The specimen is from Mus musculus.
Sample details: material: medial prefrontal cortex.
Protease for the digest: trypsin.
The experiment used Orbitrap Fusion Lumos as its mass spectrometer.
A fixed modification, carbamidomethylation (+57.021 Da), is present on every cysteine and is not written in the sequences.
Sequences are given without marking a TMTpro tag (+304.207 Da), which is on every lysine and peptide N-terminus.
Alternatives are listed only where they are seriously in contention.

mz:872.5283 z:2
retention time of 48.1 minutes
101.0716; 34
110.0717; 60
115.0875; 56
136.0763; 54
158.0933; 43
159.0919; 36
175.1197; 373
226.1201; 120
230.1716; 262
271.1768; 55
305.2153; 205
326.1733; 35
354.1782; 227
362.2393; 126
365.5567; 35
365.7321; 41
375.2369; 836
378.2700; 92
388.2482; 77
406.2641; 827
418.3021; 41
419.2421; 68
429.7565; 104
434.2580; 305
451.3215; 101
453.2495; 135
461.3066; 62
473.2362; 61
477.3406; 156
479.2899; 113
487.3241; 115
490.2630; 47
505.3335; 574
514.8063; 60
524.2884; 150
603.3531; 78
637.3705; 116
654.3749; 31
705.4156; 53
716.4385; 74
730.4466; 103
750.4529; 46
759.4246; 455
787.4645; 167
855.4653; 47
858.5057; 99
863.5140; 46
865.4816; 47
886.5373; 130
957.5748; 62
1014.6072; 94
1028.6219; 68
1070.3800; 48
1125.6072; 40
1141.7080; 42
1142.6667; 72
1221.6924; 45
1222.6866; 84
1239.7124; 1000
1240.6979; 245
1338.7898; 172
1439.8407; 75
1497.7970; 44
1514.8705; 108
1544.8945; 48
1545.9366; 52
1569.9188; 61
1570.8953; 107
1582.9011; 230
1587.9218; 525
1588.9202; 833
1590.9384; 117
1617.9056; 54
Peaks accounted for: y11 (1239.7124), y3 (375.2369), b1 (406.2641), b2 (505.3335), y1 (175.1197), int(PQQ) (354.1782), cleaved tag (305.2153), y12 (1338.7898), y7 (787.4645), a2 (477.3406), int(PQQVA) (524.2884), int(VPQQ) (453.2495), y8 (886.5373), int(PQ) (226.1201), int(PQQVAL) (637.3705), b2-H2O (487.3241), b4 (730.4466), b5 (858.5057), y9 (1014.6072), a1 (378.2700), y11-NH3 (1222.6866), y5 (603.3531), b11-NH3 (1439.8407), y6 (716.4385), y10 (1142.6667), b7 (1028.6219), b6 (957.5748), b12 (1569.9188), y4-NH3 (473.2362), y2-NH3 (271.1768), y4 (490.2630), parent-H2O++ (863.5140), y11-H2O (1221.6924), y1-NH3 (158.0933), b8 (1141.7080), y10-NH3 (1125.6072), imm. Q (101.0716)
Proposed peptides:
1. TVPQQVALLDSLR (confidence 90%)
Modified residues: only the fixed ones; Chemical formula: C71[13C]7H135N19[15N]2O23; Theoretical neutral mass: 1743.0215 Da; Matched intensity: 59%; Cleavages seen: 11 of 12; Protein's organism: Mus musculus; Precursor neutral mass: 1743.042 Da; Stretches of unproven order: S11-L12